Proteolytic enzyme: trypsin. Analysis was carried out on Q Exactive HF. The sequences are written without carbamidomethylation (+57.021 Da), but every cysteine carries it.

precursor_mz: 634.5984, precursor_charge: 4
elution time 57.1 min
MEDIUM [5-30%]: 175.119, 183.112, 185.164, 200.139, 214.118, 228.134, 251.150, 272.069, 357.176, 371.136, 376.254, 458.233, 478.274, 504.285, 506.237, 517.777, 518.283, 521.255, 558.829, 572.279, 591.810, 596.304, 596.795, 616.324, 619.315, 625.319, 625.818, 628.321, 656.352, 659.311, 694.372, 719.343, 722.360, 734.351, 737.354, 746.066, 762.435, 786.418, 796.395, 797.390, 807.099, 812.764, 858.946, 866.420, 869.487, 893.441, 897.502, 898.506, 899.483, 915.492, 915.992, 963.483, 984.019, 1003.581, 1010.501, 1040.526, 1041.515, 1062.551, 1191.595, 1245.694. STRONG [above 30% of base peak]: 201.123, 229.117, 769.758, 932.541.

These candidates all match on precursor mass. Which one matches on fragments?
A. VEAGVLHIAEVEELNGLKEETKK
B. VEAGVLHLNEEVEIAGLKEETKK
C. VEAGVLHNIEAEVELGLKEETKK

The answer is VEAGVLHLNEEVEIAGLKEETKK, option B.

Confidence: almost certain, 99%
Fragment annotation:
- y3, 376.25
- y6, 762.44
- y8, 932.54
- y9, 1003.58
- y10 2+, 558.83
- y11, 1245.69
- y15 2+, 858.95
- y16 2+, 915.49
- y17 2+, 984.02
- y17 3+, 656.35
- y20 3+, 746.07
- y21 3+, 769.76
- y22 3+, 812.76
- b2, 229.12
- b4, 357.18
- b10, 1062.55
- b11, 1191.60
- b11 2+, 596.30
- y5-H2O, 616.32
- a2, 201.12
- AGV internal, 228.13
- LHLN internal, 478.27
- y16 2+ isotope, 915.99